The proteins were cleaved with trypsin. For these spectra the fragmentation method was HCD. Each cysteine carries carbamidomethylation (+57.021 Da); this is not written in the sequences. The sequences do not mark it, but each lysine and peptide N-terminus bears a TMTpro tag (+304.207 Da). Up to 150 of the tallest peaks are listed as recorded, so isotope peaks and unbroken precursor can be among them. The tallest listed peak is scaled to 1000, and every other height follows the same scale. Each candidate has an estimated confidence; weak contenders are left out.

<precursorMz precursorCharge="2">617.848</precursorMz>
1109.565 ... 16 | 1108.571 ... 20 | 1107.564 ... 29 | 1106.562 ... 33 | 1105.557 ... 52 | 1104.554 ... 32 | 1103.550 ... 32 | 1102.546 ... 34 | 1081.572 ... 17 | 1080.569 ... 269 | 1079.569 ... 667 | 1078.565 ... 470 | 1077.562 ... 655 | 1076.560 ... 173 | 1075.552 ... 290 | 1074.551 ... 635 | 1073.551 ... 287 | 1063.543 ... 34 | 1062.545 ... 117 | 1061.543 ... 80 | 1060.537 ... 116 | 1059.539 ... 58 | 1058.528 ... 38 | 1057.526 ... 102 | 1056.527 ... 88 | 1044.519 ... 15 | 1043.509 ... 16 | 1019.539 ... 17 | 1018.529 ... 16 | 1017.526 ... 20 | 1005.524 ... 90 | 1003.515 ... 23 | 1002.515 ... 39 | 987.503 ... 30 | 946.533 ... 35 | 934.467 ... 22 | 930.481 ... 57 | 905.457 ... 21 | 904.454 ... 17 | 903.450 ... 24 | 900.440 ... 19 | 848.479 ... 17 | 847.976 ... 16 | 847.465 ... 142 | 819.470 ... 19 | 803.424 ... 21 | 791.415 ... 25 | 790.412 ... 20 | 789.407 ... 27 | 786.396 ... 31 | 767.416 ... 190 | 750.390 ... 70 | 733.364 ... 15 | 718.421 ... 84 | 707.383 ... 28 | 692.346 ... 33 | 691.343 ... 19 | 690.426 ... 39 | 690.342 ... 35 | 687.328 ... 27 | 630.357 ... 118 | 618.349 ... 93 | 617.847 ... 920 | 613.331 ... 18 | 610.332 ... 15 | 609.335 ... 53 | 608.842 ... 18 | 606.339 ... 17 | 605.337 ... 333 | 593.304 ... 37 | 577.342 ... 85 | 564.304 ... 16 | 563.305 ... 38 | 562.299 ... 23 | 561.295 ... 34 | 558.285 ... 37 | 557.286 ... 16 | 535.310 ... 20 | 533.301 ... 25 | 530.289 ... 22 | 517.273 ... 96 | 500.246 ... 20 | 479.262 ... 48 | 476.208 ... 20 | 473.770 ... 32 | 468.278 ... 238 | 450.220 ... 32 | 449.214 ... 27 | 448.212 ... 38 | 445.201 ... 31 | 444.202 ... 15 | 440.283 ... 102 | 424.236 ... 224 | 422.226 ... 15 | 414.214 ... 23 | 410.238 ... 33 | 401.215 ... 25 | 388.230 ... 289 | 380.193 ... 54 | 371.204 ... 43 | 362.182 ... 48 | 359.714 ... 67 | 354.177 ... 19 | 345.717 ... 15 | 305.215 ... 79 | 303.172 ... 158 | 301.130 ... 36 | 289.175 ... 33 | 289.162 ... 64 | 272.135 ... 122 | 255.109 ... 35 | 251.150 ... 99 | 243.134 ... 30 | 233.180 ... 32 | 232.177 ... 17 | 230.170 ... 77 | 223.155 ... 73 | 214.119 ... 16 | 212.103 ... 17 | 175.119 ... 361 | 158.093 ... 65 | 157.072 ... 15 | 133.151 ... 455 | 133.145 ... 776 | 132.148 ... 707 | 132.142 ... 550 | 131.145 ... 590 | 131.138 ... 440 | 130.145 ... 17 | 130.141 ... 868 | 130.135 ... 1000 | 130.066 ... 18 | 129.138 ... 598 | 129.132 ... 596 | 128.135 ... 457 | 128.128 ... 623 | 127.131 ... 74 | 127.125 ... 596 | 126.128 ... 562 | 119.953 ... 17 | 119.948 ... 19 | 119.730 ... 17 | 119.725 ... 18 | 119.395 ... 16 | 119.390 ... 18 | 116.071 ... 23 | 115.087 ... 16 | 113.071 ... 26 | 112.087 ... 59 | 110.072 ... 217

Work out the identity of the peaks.
110.072 imm. H, 112.087 imm. R-NH3, 126.128 reporter ion, 127.125 reporter ion, 127.131 reporter ion, 128.128 reporter ion, 128.135 reporter ion, 129.132 reporter ion, 129.138 reporter ion, 130.135 reporter ion, 130.141 reporter ion, 130.145 reporter ion, 131.138 reporter ion, 131.145 reporter ion, 132.142 reporter ion, 132.148 reporter ion, 133.145 reporter ion, 133.151 reporter ion, 158.093 y1-NH3+, 175.119 y1+, 272.135 y2-NH3+, 289.162 y2+, 305.215 cleaved tag, 362.182 HIE-H2O internal, 371.204 y3-NH3+, 380.193 HIE internal, 388.230 y3+, 424.236 b4++, 440.283 a1+, 468.278 b1+, 473.770 b5++, 479.262 HIEV internal, 500.246 y4-NH3+, 517.273 y4+, 577.342 a2+, 605.337 b2+, 606.339 b2+ M+1, 608.842 precursor-H2O++, 609.335 precursor-NH3++, 613.331 y5-NH3+, 617.847 precursor++, 618.349 precursor++ M+1, 630.357 y5+, 690.426 a3+, 718.421 b3+, 750.390 y6-NH3+, 767.416 y6+, 819.470 a4+, 847.465 b4+, 946.533 b5+

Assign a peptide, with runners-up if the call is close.
YHIEVNR
ID confidence: almost certain, 99%

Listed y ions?
y1, y2, y3, y4, y5 and y6.

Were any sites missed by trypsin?
There are none.